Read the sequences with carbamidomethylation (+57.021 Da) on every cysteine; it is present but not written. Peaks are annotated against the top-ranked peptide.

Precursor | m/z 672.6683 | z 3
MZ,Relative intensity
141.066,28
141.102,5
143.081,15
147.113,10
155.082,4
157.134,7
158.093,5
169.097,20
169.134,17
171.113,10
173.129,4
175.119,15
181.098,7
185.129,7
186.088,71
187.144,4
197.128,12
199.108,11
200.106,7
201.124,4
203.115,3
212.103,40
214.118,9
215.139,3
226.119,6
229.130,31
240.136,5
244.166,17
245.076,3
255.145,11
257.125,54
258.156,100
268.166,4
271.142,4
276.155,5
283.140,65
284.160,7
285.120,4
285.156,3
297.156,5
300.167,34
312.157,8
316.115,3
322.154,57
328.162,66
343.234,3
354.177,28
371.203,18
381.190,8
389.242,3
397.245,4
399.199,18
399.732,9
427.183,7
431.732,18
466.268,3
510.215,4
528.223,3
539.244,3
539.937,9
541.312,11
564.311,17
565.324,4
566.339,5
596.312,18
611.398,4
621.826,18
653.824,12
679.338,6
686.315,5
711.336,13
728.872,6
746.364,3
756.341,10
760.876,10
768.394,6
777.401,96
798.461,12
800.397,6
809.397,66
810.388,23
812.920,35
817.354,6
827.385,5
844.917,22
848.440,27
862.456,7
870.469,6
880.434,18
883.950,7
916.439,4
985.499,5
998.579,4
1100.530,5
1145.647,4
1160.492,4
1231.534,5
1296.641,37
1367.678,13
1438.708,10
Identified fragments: {"175.12": "y1 +R", "322.15": "y2 +M[+15.9949]", "862.46": "y7", "431.73": "y7^2", "596.31": "y10^2 +TID", "653.82": "y11^2 +D", "711.34": "y12^2 +D", "760.88": "y13^2 +V", "809.40": "y14^2 +P", "844.92": "y15^2 +A", "880.43": "y16^2 +A", "186.09": "b3 +GGA", "257.13": "b4 +A", "328.16": "b5 +A", "399.20": "b6 +A", "258.16": "y2-CH4SO", "746.36": "y6-NH3", "798.46": "y7-CH4SO", "399.73": "y7-CH4SO^2", "564.31": "y10-CH4SO^2", "621.83": "y11-CH4SO^2", "679.34": "y12-CH4SO^2", "728.87": "y13-CH4SO^2", "777.40": "y14-CH4SO^2", "800.40": "y14-H2O^2", "812.92": "y15-CH4SO^2", "848.44": "y16-CH4SO^2", "381.19": "b6-H2O", "158.09": "a3", "229.13": "a4", "300.17": "a5", "371.20": "a6", "214.12": "int AAA", "240.14": "int AAP", "268.17": "int APV", "271.14": "int GAAA", "285.16": "int AAAA", "312.16": "int PVD", "427.18": "int PVDD"}
Plausible peptides: {"GGAAAAPVDDTIDVGRLDM[+15.9949]R": 0.99}
Modifications: oxidation on M19
Elemental formula: C82H138N26O31S
Calculated mass: 2014.9742 Da
Mass error: +4.4 ppm
Bond coverage: 11 of 19
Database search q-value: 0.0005
Organism: Caenorhabditis elegans
Neutral mass: 2014.983 Da

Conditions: Species listed for the study: Caenorhabditis elegans and Homo sapiens. Proteolytic enzyme: trypsin. Fragment spectra were generated by HCD and measured on Q Exactive HF.